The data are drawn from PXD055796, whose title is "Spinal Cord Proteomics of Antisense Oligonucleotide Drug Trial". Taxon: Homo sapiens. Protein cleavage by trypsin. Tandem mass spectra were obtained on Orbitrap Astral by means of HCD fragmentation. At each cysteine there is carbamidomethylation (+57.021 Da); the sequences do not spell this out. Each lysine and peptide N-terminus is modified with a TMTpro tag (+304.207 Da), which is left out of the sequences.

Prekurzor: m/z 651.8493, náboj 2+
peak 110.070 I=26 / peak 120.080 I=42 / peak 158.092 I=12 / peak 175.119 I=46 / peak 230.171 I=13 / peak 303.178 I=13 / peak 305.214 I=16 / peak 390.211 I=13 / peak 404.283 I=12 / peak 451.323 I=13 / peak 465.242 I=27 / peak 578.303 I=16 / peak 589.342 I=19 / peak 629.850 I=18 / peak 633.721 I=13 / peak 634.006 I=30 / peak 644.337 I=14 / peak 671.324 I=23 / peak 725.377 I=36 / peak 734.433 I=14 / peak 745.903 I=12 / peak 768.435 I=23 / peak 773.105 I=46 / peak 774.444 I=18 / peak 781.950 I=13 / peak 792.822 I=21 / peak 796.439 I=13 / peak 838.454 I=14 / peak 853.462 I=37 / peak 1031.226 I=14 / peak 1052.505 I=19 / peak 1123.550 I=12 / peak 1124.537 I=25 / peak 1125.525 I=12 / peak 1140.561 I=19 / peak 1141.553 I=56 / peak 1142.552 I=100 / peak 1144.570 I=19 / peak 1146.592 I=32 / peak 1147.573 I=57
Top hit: CLFAGFQR
Match confidence: 99%
Alternatives: -
Modifications: only the fixed ones
Chemical formula: C53[13C]7H92N14[15N]2O14S
Precursor mass error: -2.7 ppm
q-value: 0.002
From protein: Heterogeneous nuclear ribonucleoprotein U (HNRNPU, Q00839)
Taxon: Homo sapiens
Precursor neutral mass: 1301.684 Da
Cleavage: one end was not made by the enzyme
Order not shown by the fragments: none
Interpreted peaks:
m/z 175.119: y1
m/z 303.178: y2
m/z 578.303: y5
m/z 725.377: y6
m/z 838.454: y7
m/z 465.242: b1
m/z 796.439: b4
m/z 853.462: b5
m/z 158.092: y1-NH3
m/z 120.080: immonium F
m/z 305.214: whole tag